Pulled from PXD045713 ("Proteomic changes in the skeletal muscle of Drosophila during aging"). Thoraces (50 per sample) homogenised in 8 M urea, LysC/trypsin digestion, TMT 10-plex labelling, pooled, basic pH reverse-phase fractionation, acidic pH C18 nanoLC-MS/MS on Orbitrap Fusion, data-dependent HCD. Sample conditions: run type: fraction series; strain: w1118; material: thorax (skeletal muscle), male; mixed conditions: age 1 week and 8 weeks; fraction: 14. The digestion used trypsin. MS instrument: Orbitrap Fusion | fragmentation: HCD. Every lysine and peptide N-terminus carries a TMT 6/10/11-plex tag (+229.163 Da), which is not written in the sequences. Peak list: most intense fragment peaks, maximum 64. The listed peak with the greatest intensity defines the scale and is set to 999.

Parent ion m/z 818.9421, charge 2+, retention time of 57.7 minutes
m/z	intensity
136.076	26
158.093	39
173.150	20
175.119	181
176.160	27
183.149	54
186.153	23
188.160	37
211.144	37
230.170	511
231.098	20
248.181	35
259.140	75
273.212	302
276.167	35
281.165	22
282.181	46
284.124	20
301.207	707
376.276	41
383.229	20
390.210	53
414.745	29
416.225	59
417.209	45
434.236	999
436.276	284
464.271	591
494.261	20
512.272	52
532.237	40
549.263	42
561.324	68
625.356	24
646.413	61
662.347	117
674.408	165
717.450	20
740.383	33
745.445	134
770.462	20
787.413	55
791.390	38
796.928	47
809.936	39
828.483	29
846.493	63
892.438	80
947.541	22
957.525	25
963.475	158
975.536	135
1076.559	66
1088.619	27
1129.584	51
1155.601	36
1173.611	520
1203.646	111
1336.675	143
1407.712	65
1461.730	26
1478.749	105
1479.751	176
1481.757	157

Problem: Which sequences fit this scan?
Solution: AYPIATEIDGTTR (confidence 0.99)

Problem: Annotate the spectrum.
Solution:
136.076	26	immonium Y
158.093	39	y1-NH3
173.150	20	unassigned
175.119	181	y1
176.160	27	unassigned
183.149	54	int. PI-CO
186.153	23	unassigned
188.160	37	unassigned
211.144	37	int. PI
230.170	511	intact tag
231.098	20	int. TE
248.181	35	unassigned
259.140	75	y2-NH3
273.212	302	a1
276.167	35	y2
281.165	22	unassigned
282.181	46	int. PIA
284.124	20	unassigned
301.207	707	b1
376.276	41	unassigned
383.229	20	int. PIAT
390.210	53	unassigned
414.745	29	unassigned
416.225	59	y4-H2O
417.209	45	y4-NH3
434.236	999	y4
436.276	284	a2
464.271	591	b2
494.261	20	unassigned
512.272	52	int. PIATE
532.237	40	y5-NH3
549.263	42	y5
561.324	68	b3
625.356	24	int. PIATEI
646.413	61	a4
662.347	117	y6
674.408	165	b4
717.450	20	a5
740.383	33	unassigned
745.445	134	b5
770.462	20	unassigned
787.413	55	unassigned
791.390	38	y7
796.928	47	unassigned
809.936	39	precursor-H2O++
828.483	29	b6-H2O
846.493	63	b6
892.438	80	y8
947.541	22	a7
957.525	25	b7-H2O
963.475	158	y9
975.536	135	b7
1076.559	66	y10
1088.619	27	b8
1129.584	51	unassigned
1155.601	36	y11-H2O
1173.611	520	y11
1203.646	111	b9
1336.675	143	y12
1407.712	65	unassigned
1461.730	26	unassigned
1478.749	105	unassigned
1479.751	176	unassigned
1481.757	157	unassigned

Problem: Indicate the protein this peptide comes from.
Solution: Nuclear protein MDM1 (Dmel\CG17816, A8JQV3), residues 123 to 135; number of other genes with the same peptide: 1.

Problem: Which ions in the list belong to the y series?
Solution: y1, y2, y4, y5, y6, y7, y8, y9, y10, y11 and y12.

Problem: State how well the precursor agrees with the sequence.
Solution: The calculated value is m/z 818.9408, and the resulting error is +1.6 ppm.

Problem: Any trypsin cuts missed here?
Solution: None present.